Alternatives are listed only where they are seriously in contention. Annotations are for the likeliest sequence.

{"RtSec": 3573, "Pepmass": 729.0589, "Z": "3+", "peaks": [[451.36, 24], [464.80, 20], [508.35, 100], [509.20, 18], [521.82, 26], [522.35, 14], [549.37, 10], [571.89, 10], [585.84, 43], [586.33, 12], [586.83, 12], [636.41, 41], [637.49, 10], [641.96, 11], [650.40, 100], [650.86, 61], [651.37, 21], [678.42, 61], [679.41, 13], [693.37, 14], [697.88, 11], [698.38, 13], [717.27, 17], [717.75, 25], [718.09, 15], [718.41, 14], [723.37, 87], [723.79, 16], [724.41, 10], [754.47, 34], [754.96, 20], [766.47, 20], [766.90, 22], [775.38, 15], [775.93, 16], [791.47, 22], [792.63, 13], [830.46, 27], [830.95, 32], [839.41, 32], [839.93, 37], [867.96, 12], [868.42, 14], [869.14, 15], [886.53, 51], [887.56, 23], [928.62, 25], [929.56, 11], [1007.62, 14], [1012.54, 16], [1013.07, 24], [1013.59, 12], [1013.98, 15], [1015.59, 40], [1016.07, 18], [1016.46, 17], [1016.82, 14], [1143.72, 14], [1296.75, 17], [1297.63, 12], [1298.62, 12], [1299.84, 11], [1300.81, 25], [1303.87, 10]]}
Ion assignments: 451.36 = y1+, 508.35 = y2+, 636.41 = y3+, 886.53 = y5+, 1015.59 = y6+, 1143.72 = y7+, 697.88 = y9++, 754.47 = y10++, 549.37 = b2+, 678.42 = b3+, 791.47 = b4+, 928.62 = b5+, 464.80 = b5++, 521.82 = b6++, 585.84 = b7++, 775.38 = b10++, 839.41 = b11++, 867.96 = b12++, 766.47 = b10-H2O++, 830.46 = b11-H2O++, 650.40 = a3+ or b8++, 509.20 = y2+ 13C, 637.49 = y3+ 13C, 679.41 = b3+ 13C, 792.63 = b4+ 13C, 887.56 = y5+ 13C, 929.56 = b5+ 13C
What it could be:
  [+304.2071]-MIELHNQEYSQGK[+304.2071] - 99%
Mods: a TMTpro tag on the N-terminus and a TMTpro tag on K13
Chemical formula: C83[13C]14H155N21[15N]4O29S
Monoisotopic mass: 2184.1494 Da
Precursor mass error: +2.5 ppm
Bonds covered: 10 of 12
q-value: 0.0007

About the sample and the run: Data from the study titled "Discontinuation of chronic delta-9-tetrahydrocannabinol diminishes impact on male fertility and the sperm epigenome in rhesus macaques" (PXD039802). Organism(s): Macaca mulatta. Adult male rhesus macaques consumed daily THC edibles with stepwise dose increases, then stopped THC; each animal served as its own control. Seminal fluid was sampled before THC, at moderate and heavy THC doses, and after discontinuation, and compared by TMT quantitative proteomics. Conditions of this sample: run type: fraction series; material: seminal fluid; mixed conditions: pre-THC, moderate THC, heavy THC and post-discontinuation samples plus pooled reference. The enzyme used for digestion was trypsin. The instrument was Orbitrap Fusion. Fragment tolerance: 0.5 m/z.